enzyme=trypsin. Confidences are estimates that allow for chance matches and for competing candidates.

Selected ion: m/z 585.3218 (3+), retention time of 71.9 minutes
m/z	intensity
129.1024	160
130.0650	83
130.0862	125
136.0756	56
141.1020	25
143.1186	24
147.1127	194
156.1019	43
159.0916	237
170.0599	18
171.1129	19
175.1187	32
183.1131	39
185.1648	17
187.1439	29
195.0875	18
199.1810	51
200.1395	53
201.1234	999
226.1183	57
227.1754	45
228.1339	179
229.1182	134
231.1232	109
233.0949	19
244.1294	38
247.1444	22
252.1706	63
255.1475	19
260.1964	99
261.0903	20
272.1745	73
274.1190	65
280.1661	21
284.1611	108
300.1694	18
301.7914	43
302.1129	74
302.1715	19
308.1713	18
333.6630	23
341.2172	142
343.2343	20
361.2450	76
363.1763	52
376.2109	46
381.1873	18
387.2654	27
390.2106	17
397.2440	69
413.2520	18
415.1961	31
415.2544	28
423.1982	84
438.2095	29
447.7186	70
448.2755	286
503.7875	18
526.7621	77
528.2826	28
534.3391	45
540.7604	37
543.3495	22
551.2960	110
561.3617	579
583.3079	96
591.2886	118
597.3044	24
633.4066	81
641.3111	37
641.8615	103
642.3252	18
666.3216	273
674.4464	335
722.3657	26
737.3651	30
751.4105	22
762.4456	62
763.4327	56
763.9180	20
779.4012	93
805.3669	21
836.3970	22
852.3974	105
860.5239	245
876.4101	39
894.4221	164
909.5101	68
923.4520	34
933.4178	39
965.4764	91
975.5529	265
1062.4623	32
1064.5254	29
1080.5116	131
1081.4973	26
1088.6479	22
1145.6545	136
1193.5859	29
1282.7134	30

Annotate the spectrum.
147.11 is y1+; 260.20 is y2+; 361.25 is y3+; 448.28 is y4+; 561.36 is y5+; 674.45 is y6+; 860.52 is y7+; 975.55 is y8+; 1088.65 is y9+; 1145.65 is y10+; 1282.71 is y11+; 641.86 is y11++; 763.43 is y13++; 229.12 is b2+; 666.32 is b6+; 333.66 is b6++; 779.40 is b7+; 390.21 is b7++; 894.42 is b8+; 447.72 is b8++; 1080.51 is b9+; 540.76 is b9++; 1193.59 is b10+; 597.30 is b10++; 129.10 is y1-H2O+; 130.09 is y1-NH3+; 343.23 is y3-H2O+; 543.35 is y5-H2O+; 272.17 is y5-H2O++; 591.29 is b5-H2O+; 876.41 is b8-H2O+; 201.12 is a2+; 751.41 is a7+; 143.12 is int GI-CO; 171.11 is int GI; 195.09 is int HG; 199.18 is int II-CO; 227.18 is int II; 244.13 is int DK; 274.12 is int DW-CO; 284.16 is int IST-H2O; 300.17 is int WI; 302.11 is int DW; 302.17 is int IST; 308.17 is int HGI; 381.19 is int DKH; 413.25 is int WII; 415.20 is int IDW; 415.25 is int IIST; 423.20 is int HGID; 438.21 is int DKHG; 528.28 is int IDWI; 159.09 is immonium W

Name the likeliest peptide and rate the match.
DIDKHGIDWIISTIK [0.99]

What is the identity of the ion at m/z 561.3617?
Identity of m/z 561.3617: y5+ - the last 5 residues (ISTIK), charge 1+.

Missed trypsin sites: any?
1 altogether: after K4.

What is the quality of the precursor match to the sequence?
The deviation from the calculated m/z of 585.3210 is +1.4 ppm.

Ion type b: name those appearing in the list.
b2, b6, b7, b8, b9 and b10.